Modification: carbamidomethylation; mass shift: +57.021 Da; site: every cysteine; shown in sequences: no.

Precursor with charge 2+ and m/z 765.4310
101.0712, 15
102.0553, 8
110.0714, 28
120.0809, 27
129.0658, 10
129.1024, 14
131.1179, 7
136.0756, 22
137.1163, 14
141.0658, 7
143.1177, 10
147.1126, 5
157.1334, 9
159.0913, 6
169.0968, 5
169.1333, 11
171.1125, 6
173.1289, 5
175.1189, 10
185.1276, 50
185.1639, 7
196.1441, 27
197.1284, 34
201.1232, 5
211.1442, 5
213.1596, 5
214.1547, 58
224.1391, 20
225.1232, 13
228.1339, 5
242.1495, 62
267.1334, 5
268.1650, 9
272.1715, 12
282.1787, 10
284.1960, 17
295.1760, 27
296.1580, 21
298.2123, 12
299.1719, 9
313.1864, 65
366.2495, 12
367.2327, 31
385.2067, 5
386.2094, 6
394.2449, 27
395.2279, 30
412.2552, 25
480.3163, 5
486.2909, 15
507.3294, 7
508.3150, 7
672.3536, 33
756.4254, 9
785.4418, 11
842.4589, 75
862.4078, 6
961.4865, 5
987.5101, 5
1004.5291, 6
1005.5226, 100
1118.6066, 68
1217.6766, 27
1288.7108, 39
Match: QLAVIYGIGETTVR(+10)
Match confidence: 99%
Matched intensity: 74%; Backbone bonds with an ion: 10 of 13; Source protein: Jerky protein homolog-like (JRKL, Q9Y4A0); Residues: 30-43; Species: Homo sapiens; Observed mass: 1528.847 Da; Stretches of unproven order: Q1-L2, G9-E10
Explained peaks:
  185.1276 y1
  284.1960 y2
  486.2909 y4
  672.3536 y6
  785.4418 y7
  842.4589 y8
  1005.5226 y9
  1118.6066 y10
  1217.6766 y11
  1288.7108 y12
  242.1495 b2
  313.1864 b3
  412.2552 b4
  367.2327 y3-H2O
  987.5101 y9-H2O
  224.1391 b2-H2O
  225.1232 b2-NH3
  295.1760 b3-H2O
  296.1580 b3-NH3
  394.2449 b4-H2O
  395.2279 b4-NH3
  507.3294 b5-H2O
  508.3150 b5-NH3
  101.0712 a1
  214.1547 a2
  756.4254 precursor-H2O 2+
  143.1177 AV-CO internal
  171.1125 AV internal
  173.1289 TV-CO internal
  185.1639 VI-CO internal
  201.1232 TV internal
  213.1596 VI internal
  228.1339 GIG internal
  102.0553 immonium E
  136.0756 immonium Y

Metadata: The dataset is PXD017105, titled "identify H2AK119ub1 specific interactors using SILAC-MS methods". Sample origin: Homo sapiens. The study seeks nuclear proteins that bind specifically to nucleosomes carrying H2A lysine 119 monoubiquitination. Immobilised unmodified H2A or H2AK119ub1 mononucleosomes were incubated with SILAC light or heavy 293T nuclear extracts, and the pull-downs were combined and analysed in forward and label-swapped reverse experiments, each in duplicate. Sample conditions: strain: HEK293T; material: nuclear extract pull-down; extract: mononucleosome pull-down, in-gel digest; bait: H2AK119ub1 mononucleosome and unmodified H2A mononucleosome mixed. Protease for the digest: trypsin. MS2 spectra: HCD, acquired on Q Exactive.